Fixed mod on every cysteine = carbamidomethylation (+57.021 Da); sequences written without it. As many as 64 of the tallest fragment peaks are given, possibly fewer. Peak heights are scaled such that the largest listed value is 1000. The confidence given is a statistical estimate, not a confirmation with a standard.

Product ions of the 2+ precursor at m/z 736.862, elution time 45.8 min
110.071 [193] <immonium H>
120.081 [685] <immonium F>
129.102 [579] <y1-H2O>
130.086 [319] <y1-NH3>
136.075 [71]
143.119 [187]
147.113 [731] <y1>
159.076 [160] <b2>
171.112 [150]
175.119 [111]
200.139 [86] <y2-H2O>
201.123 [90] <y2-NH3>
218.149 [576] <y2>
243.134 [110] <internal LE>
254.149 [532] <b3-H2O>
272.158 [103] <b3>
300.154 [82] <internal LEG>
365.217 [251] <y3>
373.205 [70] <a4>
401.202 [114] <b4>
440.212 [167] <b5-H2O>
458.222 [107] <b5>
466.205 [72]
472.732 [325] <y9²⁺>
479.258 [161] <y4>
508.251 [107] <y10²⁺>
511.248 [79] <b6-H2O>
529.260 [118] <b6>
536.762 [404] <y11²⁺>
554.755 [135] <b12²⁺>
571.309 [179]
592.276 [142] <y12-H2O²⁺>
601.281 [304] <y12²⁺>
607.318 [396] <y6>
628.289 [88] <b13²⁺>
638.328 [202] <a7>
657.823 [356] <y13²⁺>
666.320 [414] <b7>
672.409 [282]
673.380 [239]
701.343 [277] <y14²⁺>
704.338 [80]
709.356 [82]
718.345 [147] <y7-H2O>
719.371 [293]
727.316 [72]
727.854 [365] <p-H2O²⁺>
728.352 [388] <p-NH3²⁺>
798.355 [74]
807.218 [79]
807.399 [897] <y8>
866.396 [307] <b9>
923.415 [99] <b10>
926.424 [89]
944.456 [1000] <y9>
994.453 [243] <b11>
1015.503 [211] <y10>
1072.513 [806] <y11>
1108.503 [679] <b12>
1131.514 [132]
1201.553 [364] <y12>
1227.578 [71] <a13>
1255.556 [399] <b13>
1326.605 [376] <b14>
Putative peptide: ASLEGAHAEGANFAK
Probability: 0.99
Calculated mass: 1471.7056 Da
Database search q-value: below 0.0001
Precursor neutral mass: 1471.709 Da
Order not fixed by the main ion series: A8-E9

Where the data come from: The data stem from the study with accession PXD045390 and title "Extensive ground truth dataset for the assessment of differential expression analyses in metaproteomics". Digestion enzyme: trypsin. Fragment spectra were generated by HCD and measured on Orbitrap Exploris 480.